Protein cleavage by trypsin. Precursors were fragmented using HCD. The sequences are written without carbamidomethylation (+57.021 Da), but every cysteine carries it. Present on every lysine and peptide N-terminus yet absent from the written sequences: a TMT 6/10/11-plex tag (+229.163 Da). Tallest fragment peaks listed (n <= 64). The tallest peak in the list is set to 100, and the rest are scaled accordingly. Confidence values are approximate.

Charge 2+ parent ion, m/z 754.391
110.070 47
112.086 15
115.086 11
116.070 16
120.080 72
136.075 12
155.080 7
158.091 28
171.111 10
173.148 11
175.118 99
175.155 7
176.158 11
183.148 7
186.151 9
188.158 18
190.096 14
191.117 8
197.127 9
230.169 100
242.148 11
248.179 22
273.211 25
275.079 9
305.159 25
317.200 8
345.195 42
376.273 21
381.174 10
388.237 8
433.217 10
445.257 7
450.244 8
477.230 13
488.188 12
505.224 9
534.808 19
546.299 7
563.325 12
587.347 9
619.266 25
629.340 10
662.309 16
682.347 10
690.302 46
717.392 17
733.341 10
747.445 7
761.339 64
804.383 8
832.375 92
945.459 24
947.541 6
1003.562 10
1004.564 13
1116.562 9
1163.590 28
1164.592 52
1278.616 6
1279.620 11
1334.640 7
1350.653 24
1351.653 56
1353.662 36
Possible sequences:
* DCGGAAAILGAFR (99%)
Formula: C62[13C]4H107N18[15N]O19S | Monoisotopic mass: 1506.7816 Da | Matched intensity: 59% | Backbone bonds with an ion: 9 of 12 | Observed mass: 1506.767 Da
Peak labels: 230.169 -> whole tag, 175.118 -> y1, 832.375 -> b7, 120.080 -> immonium F, 761.339 -> b6, 690.302 -> b5, 345.195 -> b1, 1163.590 -> y12, 158.091 -> y1-NH3, 619.266 -> b4, 305.159 -> y2-NH3, 945.459 -> b8, 662.309 -> a5, 112.086 -> immonium R-NH3, 1004.564 -> y11 M+1, 477.230 -> a2, 563.325 -> y5, 242.148 -> internal LGA, 1003.562 -> y11, 733.341 -> a6, 171.111 -> internal LG, 433.217 -> y4-NH3, 505.224 -> b2, 275.079 -> internal CGG, 804.383 -> a7, 450.244 -> y4, 317.200 -> a1, 546.299 -> y5-NH3, 747.445 -> y7